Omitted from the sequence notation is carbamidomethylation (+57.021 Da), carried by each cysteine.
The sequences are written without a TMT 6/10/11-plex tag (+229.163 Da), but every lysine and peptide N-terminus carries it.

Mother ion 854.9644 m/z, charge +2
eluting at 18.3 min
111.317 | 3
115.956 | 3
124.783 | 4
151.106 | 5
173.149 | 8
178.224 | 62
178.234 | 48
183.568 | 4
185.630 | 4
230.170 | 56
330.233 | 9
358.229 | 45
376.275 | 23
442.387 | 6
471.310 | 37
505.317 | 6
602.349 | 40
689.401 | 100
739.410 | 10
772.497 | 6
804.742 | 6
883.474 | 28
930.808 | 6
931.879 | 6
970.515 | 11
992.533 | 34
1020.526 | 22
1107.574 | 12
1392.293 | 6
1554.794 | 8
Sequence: QLMHSGHPSEK
Confidence: 0.99
Other contenders: nothing close
Molecular formula: C68[13C]8H123N19[15N]2O21S
Intensity explained: 70%
Bonds covered: 8 of 10
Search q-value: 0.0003
Protein match: Spectrin beta chain (Sptbn1, A6JQC5)
Protein positions: 914-924
Organism: Rattus norvegicus
Observed mass: 1707.914 Da
Peak assignments: 376.275 y1 | 505.317 y2 | 689.401 y4 | 970.515 y7 | 1107.574 y8 | 358.229 b1 | 471.310 b2 | 602.349 b3 | 739.410 b4 | 883.474 b6 | 1020.526 b7 | 330.233 a1 | 992.533 a7 | 230.170 intact tag

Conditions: Sample source (organism): Rattus norvegicus. Thermal proteome profiling is applied to tissues from animals dosed with the histone deacetylase inhibitor panobinostat, and to whole blood, to map proteome-wide thermal stability and organ-specific target and off-target engagement. Samples heated across a temperature range are multiplexed with TMT10 labels, so each run holds several temperature points. Heated tissue or blood lysates processed with modified SP3, trypsin digestion, TMT10 labelling; shotgun LC-MS/MS on Q Exactive and Orbitrap Fusion Lumos. Digestion protease: trypsin. Fragmented by HCD.